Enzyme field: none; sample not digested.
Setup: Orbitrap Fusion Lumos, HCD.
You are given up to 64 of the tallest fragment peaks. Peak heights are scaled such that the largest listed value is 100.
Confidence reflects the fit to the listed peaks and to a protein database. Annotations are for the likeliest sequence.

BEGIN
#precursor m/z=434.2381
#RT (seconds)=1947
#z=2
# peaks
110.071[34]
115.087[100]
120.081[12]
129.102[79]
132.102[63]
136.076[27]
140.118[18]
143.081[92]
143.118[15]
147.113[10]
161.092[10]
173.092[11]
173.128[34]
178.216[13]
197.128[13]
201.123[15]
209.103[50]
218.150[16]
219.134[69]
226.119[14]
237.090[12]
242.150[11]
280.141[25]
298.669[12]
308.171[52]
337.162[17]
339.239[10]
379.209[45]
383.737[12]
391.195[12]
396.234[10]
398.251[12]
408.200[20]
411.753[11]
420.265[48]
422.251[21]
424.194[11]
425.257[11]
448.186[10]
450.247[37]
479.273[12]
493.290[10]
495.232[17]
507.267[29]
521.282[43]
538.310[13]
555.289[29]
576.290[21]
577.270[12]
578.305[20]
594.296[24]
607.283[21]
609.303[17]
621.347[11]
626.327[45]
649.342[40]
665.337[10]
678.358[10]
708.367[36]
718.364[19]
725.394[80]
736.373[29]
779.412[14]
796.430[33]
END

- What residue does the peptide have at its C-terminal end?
  L/I = leucine or isoleucine.

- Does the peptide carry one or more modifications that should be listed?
  None to report.

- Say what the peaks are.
  m/z 110.07: immonium H
m/z 115.09: a2
m/z 132.10: y1
m/z 143.08: b2
m/z 201.12: y2-H2O
m/z 209.10: internal AH
m/z 219.13: y2
m/z 242.15: b3
m/z 280.14: internal AHA
m/z 308.17: internal VAH
m/z 337.16: internal HAQ
m/z 379.21: internal AVAH
m/z 408.20: internal AHAQ
m/z 422.25: a5
m/z 424.19: internal HAQS
m/z 450.25: b5
m/z 493.29: a6
m/z 521.28: b6
m/z 555.29: y5
m/z 609.30: y6-NH3
m/z 621.35: a7
m/z 626.33: y6
m/z 649.34: b7
m/z 708.37: y7-NH3
m/z 718.36: b8-H2O
m/z 725.39: y7
m/z 736.37: b8
m/z 796.43: y8

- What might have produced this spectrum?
  AAVAHAQSL
Estimated probability: 0.99

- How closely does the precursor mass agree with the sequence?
  Against the calculated m/z of 434.2378, the error is +0.7 ppm.

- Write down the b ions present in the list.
  b2, b3, b5, b6, b7 and b8.